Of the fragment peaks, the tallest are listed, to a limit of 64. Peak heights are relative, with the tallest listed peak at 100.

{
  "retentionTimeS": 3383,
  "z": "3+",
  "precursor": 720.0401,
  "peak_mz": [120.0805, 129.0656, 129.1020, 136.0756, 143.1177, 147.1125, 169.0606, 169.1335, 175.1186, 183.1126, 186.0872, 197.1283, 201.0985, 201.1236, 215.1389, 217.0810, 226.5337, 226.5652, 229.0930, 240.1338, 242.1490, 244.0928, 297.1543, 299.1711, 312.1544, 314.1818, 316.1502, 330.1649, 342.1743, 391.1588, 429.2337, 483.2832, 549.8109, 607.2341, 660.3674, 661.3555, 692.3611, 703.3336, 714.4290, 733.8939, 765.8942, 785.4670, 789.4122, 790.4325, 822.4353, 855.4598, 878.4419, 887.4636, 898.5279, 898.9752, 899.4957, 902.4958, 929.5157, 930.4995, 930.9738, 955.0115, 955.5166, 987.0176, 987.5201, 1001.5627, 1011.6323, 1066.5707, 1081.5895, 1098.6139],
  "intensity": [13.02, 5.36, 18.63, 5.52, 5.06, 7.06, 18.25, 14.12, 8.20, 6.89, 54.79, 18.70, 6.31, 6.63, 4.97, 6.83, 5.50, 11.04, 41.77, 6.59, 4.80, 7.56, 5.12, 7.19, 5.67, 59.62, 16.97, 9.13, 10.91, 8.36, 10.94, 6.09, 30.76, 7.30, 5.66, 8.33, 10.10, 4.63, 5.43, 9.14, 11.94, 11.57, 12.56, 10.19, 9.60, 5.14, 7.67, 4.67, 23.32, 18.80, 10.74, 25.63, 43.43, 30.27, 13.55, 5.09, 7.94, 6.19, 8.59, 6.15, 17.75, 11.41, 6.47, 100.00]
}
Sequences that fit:
1) GQISELFGM(ox)IHPGKGTNTVR, probability 0.90
PTMs: oxidation on M9
Calculated mass: 2157.1001 Da
Error: -0.7 ppm
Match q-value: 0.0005
Source protein: Peroxiredoxin (Ferpe_1805, H9UEB5)
Taxon: Fervidobacterium pennivorans
Order taken from the database: G1-Q2, S4-E5, G8-I10, P12-V19
Peak identities: imm. F = 120.0805; b2-17 = 169.0606; y1 = 175.1186; b2 = 186.0872; b3 = 299.1711; internal ISE-18 = 312.1544; internal ISE = 330.1649; y13^2+ = 692.3611; y14-64^2+ = 733.8939; y14^2+ = 765.8942; y15-64^2+ = 790.4325; y15^2+ = 822.4353; y16-17^2+ = 878.4419; y9 = 929.5157; y18-64^2+ = 955.0115; y18-64^2+ isotope = 955.5166; y18^2+ = 987.0176; y18^2+ isotope = 987.5201; y10 = 1066.5707

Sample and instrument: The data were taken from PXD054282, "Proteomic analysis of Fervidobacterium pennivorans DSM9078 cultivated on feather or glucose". The sample originates from Fervidobacterium pennivorans DSM 9078. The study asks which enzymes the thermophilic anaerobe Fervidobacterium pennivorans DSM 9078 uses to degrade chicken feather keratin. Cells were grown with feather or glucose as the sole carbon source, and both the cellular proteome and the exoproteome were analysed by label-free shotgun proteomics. Sample details: strain: DSM 9078; genome: CP003260. Peptides were generated by digestion with trypsin. MS instrument: Orbitrap Exploris 480.